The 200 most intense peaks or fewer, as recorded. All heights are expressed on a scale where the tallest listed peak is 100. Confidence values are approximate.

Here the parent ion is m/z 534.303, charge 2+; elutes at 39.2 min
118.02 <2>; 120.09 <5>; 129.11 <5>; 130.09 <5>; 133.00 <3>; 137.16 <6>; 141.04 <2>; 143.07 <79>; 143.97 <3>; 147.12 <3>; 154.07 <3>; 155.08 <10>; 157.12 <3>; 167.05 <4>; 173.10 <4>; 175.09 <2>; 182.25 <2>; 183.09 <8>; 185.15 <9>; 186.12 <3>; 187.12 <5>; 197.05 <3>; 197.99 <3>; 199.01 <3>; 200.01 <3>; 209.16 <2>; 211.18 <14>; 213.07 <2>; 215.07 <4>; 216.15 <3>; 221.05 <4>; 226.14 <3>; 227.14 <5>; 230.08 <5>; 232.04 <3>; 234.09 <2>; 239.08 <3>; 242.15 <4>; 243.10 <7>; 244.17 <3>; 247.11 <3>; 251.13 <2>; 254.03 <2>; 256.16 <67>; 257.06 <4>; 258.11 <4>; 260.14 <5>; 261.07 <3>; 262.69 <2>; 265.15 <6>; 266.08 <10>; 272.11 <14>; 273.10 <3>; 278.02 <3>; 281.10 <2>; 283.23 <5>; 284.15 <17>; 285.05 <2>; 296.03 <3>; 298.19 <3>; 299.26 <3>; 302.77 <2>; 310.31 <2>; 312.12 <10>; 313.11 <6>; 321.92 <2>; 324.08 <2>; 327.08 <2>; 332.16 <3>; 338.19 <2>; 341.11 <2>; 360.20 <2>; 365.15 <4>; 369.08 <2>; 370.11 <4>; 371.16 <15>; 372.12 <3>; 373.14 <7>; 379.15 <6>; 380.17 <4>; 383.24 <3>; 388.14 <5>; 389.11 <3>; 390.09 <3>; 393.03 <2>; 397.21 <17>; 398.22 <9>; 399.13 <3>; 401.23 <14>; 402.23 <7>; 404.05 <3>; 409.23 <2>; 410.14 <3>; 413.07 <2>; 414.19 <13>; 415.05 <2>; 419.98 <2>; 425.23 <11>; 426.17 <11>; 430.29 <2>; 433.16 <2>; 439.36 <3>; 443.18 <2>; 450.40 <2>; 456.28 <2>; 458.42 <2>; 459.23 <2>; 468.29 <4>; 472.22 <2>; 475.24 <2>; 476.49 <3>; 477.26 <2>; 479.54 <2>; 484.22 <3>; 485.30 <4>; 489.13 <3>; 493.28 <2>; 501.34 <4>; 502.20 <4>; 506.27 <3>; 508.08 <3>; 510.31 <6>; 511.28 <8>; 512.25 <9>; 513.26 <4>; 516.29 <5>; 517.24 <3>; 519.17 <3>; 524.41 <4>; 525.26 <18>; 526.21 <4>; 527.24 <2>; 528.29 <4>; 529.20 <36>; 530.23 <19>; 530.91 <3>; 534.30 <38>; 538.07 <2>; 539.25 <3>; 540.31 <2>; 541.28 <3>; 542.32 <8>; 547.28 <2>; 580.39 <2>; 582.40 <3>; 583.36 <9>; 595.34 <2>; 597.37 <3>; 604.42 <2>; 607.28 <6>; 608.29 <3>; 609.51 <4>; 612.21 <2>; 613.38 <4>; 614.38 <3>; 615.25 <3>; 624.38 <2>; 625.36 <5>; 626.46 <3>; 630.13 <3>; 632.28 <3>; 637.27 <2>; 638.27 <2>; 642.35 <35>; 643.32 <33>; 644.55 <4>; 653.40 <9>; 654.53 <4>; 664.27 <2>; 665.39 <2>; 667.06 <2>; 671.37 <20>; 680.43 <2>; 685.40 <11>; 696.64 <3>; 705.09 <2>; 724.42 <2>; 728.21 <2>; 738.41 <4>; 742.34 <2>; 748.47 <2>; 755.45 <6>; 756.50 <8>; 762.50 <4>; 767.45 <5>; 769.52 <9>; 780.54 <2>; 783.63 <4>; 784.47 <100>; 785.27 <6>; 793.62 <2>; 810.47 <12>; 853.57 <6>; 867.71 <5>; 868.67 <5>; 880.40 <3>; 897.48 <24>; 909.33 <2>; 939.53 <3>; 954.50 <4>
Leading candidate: QAVC[+57.0215]VLIEK[+8.0142]
Chance of being right: 0.99
Monoisotopic mass: 1066.5936 Da; Explained intensity: 25%; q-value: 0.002; Taxon: Homo sapiens; Neutral mass: 1066.591 Da
Fragment assignments: {"784.47": "b7+", "256.16": "y4++", "671.37": "b6+", "525.26": "precursor-H2O++", "284.15": "y2+", "397.21": "y3+", "266.08": "y2-H2O+", "155.08": "y1+", "653.40": "b6-H2O+", "769.52": "y6+", "183.09": "b2-NH3+", "510.31": "y4+", "785.27": "b7+ isotope", "654.53": "b6-H2O+ isotope", "939.53": "y8+", "541.28": "b5-NH3+", "281.10": "b3-H2O+", "493.28": "y4-NH3+"}

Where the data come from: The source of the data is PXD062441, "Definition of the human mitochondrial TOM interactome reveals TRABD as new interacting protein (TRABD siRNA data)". Organism(s): Homo sapiens. Digestion was done with trypsin. Note that the data were acquired on Orbitrap Ascend with HCD fragmentation. Fragment m/z values are accurate only to about 0.5.